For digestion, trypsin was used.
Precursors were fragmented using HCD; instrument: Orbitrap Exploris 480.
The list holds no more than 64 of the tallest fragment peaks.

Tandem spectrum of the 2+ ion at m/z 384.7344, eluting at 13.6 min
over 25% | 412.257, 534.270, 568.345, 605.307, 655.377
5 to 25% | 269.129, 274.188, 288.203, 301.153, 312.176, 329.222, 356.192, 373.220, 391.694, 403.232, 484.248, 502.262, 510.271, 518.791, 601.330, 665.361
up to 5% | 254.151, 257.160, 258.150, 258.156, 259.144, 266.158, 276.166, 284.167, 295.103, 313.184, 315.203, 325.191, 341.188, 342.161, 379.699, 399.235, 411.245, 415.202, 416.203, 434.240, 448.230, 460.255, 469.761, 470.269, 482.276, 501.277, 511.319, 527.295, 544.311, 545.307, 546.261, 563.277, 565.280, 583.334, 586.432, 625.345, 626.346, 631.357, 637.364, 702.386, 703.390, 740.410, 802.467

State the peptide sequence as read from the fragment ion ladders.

The precursor ion at m/z 384.7344 carries charge 2+, so its neutral mass is 767.454 Da.

The y-ion series, read from the C-terminus, with a start of 19.018 (water plus a proton):
y(n) 315.203: +296.185 = unidentified residues
y(n) 412.257: +97.054 = P
y(n) 511.319: +99.062 = V
y(n) 568.345: +57.026 = G
y(n) 655.377: +87.032 = S
MH+ minus the last y ion: 113.08 = L/I

Putting the steps together: LSGVP{296.185}. This is not a full sequence. L = Leu or Ile.

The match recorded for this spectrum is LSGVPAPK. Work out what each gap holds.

296.185 = APK (calculated 296.185)
The whole peptide comes to 767.454 Da, against 767.454 measured.

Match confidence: 99%
What each peak is:
655.377  y7+
412.257  y4+
568.345  y6+
511.319  y5+
637.364  y7-H2O+
315.203  y3+
276.166  y6-NH3++
254.151  GVP internal